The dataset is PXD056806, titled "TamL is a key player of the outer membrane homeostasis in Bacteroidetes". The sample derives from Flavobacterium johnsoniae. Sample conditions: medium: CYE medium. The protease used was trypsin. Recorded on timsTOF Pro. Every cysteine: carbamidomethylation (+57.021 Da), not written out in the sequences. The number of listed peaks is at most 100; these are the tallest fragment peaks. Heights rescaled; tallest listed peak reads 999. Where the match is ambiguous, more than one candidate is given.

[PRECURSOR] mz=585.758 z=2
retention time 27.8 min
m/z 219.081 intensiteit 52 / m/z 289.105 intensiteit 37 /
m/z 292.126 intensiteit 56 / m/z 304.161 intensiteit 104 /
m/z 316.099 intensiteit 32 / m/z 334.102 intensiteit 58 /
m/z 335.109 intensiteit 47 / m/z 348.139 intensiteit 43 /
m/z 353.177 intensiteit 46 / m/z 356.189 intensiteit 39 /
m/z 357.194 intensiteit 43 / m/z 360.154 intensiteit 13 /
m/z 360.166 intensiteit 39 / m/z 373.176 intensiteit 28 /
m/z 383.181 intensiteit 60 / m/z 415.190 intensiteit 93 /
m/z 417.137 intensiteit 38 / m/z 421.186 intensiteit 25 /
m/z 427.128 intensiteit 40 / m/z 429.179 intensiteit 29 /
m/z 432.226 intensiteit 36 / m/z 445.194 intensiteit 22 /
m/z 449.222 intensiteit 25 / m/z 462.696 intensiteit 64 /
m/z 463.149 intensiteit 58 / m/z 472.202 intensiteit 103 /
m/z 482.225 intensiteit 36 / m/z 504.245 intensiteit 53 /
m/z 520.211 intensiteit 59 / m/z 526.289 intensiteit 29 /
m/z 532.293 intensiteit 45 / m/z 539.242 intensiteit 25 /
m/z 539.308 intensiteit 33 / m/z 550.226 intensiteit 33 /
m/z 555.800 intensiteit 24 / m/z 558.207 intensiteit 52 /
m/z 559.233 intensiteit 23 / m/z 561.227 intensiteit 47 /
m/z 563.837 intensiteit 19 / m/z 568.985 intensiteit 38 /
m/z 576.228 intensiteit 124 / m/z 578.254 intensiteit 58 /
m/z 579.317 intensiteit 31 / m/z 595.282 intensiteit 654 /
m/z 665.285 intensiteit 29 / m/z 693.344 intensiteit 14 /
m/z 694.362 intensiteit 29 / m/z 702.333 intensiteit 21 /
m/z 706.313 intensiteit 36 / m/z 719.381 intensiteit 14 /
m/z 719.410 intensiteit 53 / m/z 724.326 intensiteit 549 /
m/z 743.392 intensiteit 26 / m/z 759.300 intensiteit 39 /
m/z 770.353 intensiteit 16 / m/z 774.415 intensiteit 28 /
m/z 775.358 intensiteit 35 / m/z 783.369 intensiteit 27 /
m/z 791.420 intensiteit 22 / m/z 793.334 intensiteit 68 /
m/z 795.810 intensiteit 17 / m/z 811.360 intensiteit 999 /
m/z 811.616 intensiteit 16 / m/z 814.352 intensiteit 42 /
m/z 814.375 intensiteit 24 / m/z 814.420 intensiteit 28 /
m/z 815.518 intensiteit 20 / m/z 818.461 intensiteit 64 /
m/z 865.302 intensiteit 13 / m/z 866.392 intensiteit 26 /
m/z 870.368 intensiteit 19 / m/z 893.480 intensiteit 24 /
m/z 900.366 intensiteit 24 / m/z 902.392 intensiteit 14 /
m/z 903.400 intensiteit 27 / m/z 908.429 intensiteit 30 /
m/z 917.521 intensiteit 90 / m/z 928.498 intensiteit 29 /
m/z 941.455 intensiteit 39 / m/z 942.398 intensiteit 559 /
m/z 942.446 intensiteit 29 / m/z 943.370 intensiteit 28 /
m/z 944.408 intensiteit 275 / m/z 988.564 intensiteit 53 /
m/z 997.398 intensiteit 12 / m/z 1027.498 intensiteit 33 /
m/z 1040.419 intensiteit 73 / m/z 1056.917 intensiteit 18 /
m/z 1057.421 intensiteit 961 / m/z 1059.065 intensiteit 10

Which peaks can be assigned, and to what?
y2 = 304.161, y3 = 432.226, y4 = 595.282, y5 = 724.326, y6 = 811.360, y7 = 942.398, y8 = 1057.421, b3 = 360.154, b5 = 576.228, y3-NH3 = 415.190, y4-NH3 = 578.254, y5-H2O = 706.313, y6-H2O = 793.334, y7-H2O(2+) = 462.696, y8-NH3 = 1040.419, y8-H2O(2+) = 520.211, b4-H2O = 429.179, internal-MS = 219.081, internal-DMSE = 463.149

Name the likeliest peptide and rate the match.
IDMSEYQER
Confidence: 99%

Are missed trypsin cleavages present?
None present.

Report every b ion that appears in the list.
b3 and b5.